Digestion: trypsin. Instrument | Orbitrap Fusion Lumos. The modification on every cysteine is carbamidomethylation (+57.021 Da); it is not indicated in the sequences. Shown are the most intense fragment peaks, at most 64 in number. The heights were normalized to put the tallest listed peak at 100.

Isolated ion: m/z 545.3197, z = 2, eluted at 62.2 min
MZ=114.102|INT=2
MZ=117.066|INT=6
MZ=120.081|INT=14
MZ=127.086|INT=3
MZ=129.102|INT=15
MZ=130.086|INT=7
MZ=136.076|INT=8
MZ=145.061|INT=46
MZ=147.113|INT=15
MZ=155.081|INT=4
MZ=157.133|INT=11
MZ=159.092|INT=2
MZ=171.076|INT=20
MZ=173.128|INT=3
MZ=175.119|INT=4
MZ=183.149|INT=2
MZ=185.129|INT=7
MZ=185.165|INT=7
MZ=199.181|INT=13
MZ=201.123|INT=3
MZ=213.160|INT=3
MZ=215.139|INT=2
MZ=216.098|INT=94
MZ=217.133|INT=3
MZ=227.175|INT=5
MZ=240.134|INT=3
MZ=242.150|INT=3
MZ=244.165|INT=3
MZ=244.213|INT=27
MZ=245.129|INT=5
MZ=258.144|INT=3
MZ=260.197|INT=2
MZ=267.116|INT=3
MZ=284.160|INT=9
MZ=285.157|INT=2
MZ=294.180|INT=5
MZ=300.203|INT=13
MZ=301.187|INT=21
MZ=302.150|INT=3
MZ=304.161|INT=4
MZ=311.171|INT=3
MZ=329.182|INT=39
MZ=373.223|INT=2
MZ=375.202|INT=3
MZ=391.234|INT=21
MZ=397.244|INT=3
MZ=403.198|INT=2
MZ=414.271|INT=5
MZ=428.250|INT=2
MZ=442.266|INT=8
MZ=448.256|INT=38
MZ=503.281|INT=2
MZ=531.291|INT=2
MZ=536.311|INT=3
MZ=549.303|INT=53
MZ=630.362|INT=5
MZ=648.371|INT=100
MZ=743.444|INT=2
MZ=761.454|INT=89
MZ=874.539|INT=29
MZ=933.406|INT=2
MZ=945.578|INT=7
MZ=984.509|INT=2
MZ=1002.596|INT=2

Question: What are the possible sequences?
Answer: SGALIVTGPFK, 99%

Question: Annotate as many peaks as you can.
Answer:
117.066 → a2
120.081 → immonium F
127.086 → int GP-28
129.102 → y1-18
130.086 → y1-17
145.061 → b2
147.113 → y1
155.081 → int GP
157.133 → int AL-28
173.128 → int VT-28
185.129 → int AL
185.165 → int IV-28
199.181 → int LI-28
201.123 → int VT
213.160 → int IV
216.098 → b3
217.133 → int PF-28
227.175 → int LI
240.134 → int VTG-18
242.150 → int GAL
245.129 → int PF
258.144 → int VTG
294.180 → y2
301.187 → a4
302.150 → int GPF
311.171 → b4-18
329.182 → b4
373.223 → y3-18
391.234 → y3
403.198 → int TGPF
414.271 → a5
442.266 → b5
448.256 → y4
531.291 → y5-18
536.311 → prec-18^2
549.303 → y5
630.362 → y6-18
648.371 → y6
743.444 → y7-18
761.454 → y7
874.539 → y8
945.578 → y9
1002.596 → y10

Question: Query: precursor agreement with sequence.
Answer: The computed m/z is 545.3188; the error is therefore +1.7 ppm.

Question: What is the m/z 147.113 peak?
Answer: m/z: 147.113 | Ion: y1 | Description: the last residue (K), charge 1+

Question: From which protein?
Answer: Large ribosomal subunit protein eL6 (RPL6, O15595), residues 86 to 96 (not unique: other genes encoding it, 2).